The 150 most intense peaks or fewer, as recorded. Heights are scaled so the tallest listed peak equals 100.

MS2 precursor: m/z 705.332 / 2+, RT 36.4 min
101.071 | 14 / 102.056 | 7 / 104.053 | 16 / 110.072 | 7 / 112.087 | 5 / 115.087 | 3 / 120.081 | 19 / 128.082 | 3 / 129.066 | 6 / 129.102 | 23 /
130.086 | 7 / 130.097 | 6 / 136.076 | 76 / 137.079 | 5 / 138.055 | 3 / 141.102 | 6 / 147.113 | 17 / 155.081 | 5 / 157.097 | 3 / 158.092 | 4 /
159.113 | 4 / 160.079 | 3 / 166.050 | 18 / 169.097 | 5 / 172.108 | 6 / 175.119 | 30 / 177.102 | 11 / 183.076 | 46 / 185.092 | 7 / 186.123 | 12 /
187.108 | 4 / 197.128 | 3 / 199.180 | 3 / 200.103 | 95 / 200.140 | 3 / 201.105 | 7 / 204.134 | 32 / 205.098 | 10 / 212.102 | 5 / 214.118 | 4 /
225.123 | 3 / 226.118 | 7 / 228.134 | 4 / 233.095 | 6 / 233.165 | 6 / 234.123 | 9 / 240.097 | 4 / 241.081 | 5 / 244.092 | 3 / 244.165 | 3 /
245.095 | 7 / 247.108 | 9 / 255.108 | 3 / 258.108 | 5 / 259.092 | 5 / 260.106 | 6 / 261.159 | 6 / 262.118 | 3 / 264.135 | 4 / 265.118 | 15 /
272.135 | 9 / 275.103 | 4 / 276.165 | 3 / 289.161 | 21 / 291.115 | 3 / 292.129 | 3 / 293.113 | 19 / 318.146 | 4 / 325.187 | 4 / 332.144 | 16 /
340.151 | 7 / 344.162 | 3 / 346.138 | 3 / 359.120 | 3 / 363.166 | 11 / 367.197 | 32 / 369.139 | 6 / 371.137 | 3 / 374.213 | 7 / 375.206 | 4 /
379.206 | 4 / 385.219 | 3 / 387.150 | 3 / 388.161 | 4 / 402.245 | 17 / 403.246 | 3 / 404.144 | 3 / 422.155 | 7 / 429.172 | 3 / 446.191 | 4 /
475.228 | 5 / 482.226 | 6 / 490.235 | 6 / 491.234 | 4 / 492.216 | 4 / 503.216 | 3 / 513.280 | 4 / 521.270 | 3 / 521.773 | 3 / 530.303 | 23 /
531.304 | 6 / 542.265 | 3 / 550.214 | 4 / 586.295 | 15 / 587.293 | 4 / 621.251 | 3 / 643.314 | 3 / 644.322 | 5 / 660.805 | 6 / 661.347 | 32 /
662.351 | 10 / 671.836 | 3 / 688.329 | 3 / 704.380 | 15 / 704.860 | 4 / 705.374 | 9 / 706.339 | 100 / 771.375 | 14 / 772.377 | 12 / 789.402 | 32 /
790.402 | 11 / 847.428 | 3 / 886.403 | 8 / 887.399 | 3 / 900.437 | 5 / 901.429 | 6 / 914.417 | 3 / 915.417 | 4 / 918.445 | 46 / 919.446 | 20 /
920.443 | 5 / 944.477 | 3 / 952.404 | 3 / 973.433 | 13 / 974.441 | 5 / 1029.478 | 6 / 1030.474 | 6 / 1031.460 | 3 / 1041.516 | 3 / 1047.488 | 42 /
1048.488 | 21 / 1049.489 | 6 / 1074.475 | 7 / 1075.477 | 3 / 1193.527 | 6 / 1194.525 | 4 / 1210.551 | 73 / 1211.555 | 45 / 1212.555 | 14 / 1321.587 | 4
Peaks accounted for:
Imm-Q	101.071
Imm-E	102.056
Imm-M	104.053
Imm-R-17	112.087
Imm-Y	136.076
Imm-Y isotope	137.079
y1-17	158.092
a2	172.108
y1	175.119
b2-17	183.076
b2	200.103
internal-IN-28	200.140
b2 isotope	201.105
internal-IN	228.134
internal-EQ-18	240.097
internal-EE-18	241.081
internal-EQ	258.108
internal-EE	259.092
internal-QM	260.106
internal-QY-28	264.135
internal-YE-28	265.118
y2-17	272.135
internal-YE-18	275.103
y2	289.161
internal-QY	292.129
internal-YE	293.113
b3-17	346.138
b3	363.166
internal-EEQ-18	369.139
y3-17	385.219
internal-EEQ	387.150
y3	402.245
y3 isotope	403.246
internal-YEE-18	404.144
internal-YEE	422.155
y4-17	513.280
y4	530.303
y4 isotope	531.304
internal-QYEE	550.214
b5	621.251
y5-17	644.322
y10-18^2+	660.805
y5	661.347
y5 isotope	662.351
y6	789.402
y6 isotope	790.402
y7-18	900.437
y7	918.445
y7 isotope	919.446
y7 2nd isotope	920.443
y8-18	1029.478
y8-18 isotope	1030.474
y8	1047.488
y8 isotope	1048.488
y8 2nd isotope	1049.489
y9-17	1193.527
y9-17 isotope	1194.525
y9	1210.551
y9 isotope	1211.555
y9 2nd isotope	1212.555
y10-17	1321.587
Assignment: AQYEEQMQINR
Match confidence: 0.90
Modifications: none
Calculated mass: 1408.6405 Da
Bonds covered: 9 of 10
Protein: Lamin Dm0 (Lam, P08928)
Residues: 273-283
Precursor neutral mass: 1408.649 Da
Stretches of unproven order: A1-Q2

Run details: The sample material stems from Drosophila melanogaster. The peptides result from digestion with trypsin. Tandem mass spectra were obtained on Q Exactive by means of HCD fragmentation.